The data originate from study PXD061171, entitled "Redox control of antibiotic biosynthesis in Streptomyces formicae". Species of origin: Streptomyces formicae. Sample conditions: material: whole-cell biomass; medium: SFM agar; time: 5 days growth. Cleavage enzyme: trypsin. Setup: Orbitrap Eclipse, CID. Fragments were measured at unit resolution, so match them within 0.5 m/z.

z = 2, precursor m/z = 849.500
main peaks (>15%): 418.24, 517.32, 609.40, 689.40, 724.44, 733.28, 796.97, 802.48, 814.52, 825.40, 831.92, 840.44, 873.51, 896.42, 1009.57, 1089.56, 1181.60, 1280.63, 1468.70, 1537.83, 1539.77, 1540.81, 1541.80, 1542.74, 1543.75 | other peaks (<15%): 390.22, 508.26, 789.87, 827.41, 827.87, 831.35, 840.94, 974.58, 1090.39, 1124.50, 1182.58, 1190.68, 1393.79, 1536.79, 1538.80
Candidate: (+304.21)-LVGDLATDTGK(+304.21) (firm, 99%)
Formula: C62[13C]14H130N14[15N]4O24 | Calculated monoisotopic mass: 1696.9856 Da | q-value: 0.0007 | Observed mass: 1696.985 Da | Cleavage: one end was not made by the enzyme | Residues whose order the peaks leave open: G10-K11
Fragment ions:
* 508.26 = y2
* 609.40 = y3
* 724.44 = y4
* 825.40 = y5
* 896.42 = y6
* 1009.57 = y7
* 1124.50 = y8
* 1181.60 = y9
* 1280.63 = y10
* 418.24 = b1
* 517.32 = b2
* 689.40 = b4
* 802.48 = b5
* 873.51 = b6
* 974.58 = b7
* 1089.56 = b8
* 1190.68 = b9
* 390.22 = a1
* 840.44 = p-H2O 2+
* 1090.39 = b8 iso1
* 1182.58 = y9 iso1